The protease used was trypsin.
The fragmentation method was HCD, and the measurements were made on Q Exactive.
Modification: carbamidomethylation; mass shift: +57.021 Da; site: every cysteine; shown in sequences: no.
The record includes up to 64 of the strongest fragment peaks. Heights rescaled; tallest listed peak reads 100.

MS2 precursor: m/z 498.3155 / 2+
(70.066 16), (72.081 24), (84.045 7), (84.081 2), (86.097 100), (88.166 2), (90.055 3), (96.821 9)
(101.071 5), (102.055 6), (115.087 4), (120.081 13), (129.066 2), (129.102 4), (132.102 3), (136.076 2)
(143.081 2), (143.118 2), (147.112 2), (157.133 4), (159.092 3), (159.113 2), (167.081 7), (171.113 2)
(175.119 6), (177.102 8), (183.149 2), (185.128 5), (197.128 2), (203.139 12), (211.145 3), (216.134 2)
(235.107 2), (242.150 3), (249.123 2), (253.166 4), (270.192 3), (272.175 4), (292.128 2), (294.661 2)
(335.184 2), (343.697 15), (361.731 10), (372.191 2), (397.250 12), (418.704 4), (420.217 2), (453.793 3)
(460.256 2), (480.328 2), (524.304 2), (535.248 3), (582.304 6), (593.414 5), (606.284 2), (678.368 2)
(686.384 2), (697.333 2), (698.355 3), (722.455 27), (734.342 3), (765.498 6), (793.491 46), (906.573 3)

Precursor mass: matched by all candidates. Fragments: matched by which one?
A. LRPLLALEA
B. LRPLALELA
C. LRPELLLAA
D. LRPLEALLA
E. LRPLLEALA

Candidate E, LRPLLEALA. b and y ions that find a matching peak: 6 for A, 8 for B, 6 for C, 8 for D and 11 for E.

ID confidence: secure, 98%
Ion assignments:
ion	m/z
immonium L/I	86.097
b7	793.491
b6	722.455
immonium P	70.066
b7(2+)	397.250
y2	203.139
b6(2+)	361.731
immonium E-H2O	84.045
a7	765.498
immonium E	102.055
b5	593.414
y2-H2O	185.128
b2-NH3	253.166
y1	90.055
b8(2+)	453.793
b2	270.192
int(PL)	211.145
b8	906.573
int(PL-CO)	183.149
b4	480.328
int(PLLEA)	524.304